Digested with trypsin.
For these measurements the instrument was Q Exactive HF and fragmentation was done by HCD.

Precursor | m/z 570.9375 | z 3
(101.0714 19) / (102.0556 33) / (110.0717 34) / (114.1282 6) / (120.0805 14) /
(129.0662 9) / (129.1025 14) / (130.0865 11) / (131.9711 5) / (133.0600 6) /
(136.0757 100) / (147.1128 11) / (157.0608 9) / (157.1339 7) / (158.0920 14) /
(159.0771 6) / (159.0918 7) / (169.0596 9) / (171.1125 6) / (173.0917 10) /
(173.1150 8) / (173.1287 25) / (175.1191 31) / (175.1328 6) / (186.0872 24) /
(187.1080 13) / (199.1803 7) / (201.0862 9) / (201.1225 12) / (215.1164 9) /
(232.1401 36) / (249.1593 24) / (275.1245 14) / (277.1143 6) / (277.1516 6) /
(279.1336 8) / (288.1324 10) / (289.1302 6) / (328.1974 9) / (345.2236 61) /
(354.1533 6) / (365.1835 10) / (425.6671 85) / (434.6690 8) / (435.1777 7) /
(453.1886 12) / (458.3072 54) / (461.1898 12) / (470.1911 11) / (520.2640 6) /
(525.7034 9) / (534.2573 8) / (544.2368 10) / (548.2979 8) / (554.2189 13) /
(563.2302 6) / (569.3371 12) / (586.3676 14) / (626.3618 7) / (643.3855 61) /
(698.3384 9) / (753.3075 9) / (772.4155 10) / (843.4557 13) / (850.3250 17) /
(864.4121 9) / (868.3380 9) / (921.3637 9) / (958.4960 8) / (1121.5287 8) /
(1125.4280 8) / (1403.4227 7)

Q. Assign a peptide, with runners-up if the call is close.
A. {"EWHHYDAEGQILGR": "high"}

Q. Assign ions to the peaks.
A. 175.1191 y1; 232.1401 y2; 345.2236 y3; 173.1150 y3²⁺; 458.3072 y4; 586.3676 y5; 643.3855 y6; 843.4557 y8; 958.4960 y9; 698.3384 y12²⁺; 453.1886 b3; 753.3075 b5; 868.3380 b6; 434.6690 b6²⁺; 470.1911 b7²⁺; 1125.4280 b9; 563.2302 b9²⁺; 158.0920 y1-NH3; 215.1164 y2-NH3; 328.1974 y3-NH3; 569.3371 y5-NH3; 626.3618 y6-NH3; 435.1777 b3-H2O; 850.3250 b6-H2O; 425.6671 b6-H2O²⁺; 921.3637 b7-H2O; 461.1898 b7-H2O²⁺; 525.7034 b8-H2O²⁺; 554.2189 b9-H2O²⁺; 102.0556 a1; 288.1324 a2; 171.1125 int(LG); 173.0917 int(AE-CO); 186.0872 int(GQ); 201.0862 int(AE); 275.1245 int(HH); 101.0714 immonium Q; 110.0717 immonium H; 136.0757 immonium Y; 159.0918 immonium W

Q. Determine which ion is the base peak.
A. mz=136.0757; ion=immonium Y; description=the immonium ion of tyrosine

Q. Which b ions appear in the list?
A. b3, b5, b6, b7 and b9.